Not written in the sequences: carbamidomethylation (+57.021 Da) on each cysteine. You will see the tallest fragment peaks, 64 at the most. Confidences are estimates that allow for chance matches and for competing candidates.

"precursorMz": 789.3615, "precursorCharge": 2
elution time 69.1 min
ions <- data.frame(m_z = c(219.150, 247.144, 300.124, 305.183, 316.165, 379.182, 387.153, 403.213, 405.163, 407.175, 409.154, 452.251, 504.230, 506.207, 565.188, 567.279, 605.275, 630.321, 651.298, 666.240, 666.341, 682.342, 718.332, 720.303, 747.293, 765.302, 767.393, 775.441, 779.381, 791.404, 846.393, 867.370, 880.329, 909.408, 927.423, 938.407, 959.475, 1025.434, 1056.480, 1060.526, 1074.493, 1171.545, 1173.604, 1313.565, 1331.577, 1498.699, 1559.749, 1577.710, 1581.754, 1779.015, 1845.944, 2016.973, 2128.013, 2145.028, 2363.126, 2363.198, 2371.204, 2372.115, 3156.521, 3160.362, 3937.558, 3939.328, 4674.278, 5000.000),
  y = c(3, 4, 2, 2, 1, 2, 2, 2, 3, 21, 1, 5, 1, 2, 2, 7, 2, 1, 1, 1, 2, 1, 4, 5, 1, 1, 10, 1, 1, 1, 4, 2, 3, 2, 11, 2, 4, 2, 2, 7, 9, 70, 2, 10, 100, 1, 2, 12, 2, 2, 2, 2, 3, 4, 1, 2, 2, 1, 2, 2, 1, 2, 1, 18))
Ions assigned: y3 +ASK 305.183, y4 +F 452.251, y5 +D 567.279, y6 +V 666.341, y7 +T 767.393, y8 +C 927.423, y9 +F 1074.493, y10 +P 1171.545, y11 +C 1331.577, b2 +FV 247.144, b3 +C 407.175, b4 +P 504.230, b5 +F 651.298, y8-H2O 909.408, y9-H2O 1056.480, y11-H2O 1313.565, a2 219.150, a3 379.182, precursor 1577.710, internal CPF 405.163, internal FCT 409.154, internal PFCT 506.207, internal CPFC 565.188, internal PFCTV 605.275, internal PFCTVD 720.303
First choice: FVCPFCTVDFASK (confidence 0.99)
PTMs: only the fixed ones
Theoretical neutral mass: 1576.7054 Da
Error: +1.9 ppm
Bond coverage: 9 of 12
Measured neutral mass: 1576.708 Da
Residues the ladder does not order: F1-V2, A11-K13

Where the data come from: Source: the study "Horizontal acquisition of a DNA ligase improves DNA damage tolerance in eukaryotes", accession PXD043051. The sample comes from Adineta vaga. Experimental condition: material: whole animal soluble protein extract. Digestion enzyme: trypsin. Spectra were acquired on timsTOF Pro.